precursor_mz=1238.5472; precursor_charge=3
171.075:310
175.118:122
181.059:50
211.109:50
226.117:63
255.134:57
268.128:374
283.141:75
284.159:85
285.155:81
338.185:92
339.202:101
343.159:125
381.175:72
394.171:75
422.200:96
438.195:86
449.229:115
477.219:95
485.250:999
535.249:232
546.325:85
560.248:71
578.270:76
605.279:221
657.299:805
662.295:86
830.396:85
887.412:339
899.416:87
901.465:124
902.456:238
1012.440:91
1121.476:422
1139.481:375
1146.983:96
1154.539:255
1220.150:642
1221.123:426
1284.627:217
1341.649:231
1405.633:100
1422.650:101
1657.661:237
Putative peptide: GPQGHQGPAGP[Oxidation]PGPP[Oxidation]GPP[Oxidation]GPPGVSGGGYDFGYDGDFYR
Confidence in the match: 15%
Next best: GPQGHQGPAGPP[Oxidation]GPPGP[Oxidation]P[Oxidation]GPPGVSGGGYDFGYDGDFYR (10%); GPQGHQGPAGP[Oxidation]PGPPGPP[Oxidation]GPP[Oxidation]GVSGGGYDFGYDGDFYR (10%); another sequence or form (65%)
Same sequence; the site is what is uncertain.
Annotated peaks for the first candidate: 175.118 [y1] | 338.185 [y2] | 485.250 [y3] | 657.299 [y5] | 1139.481 [y9] | 1146.983 [y22++] | 283.141 [b3] | 477.219 [b5] | 605.279 [b6] | 662.295 [b7] | 830.396 [b9] | 887.412 [b10] | 1154.539 [b13] | 1121.476 [y9-H2O] | 1657.661 [y15-H2O] | 449.229 [a5] | 171.075 [int. GP[Oxidation]] | 211.109 [int. P[Oxidation]P] | 226.117 [int. PQ] | 268.128 [int. GP[Oxidation]P] | 381.175 [int. P[Oxidation]GPP[Oxidation]] | 422.200 [int. PGPP[Oxidation]G] | 535.249 [int. P[Oxidation]PGPP[Oxidation]G]

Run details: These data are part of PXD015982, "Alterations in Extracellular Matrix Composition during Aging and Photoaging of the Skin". Sample source (organism): Homo sapiens. Recorded for this sample: material: skin, inner arm (sun-protected); extract: insoluble ECM fraction (CNBr digest). The protease used was trypsin. Instrument used: LTQ Orbitrap Velos.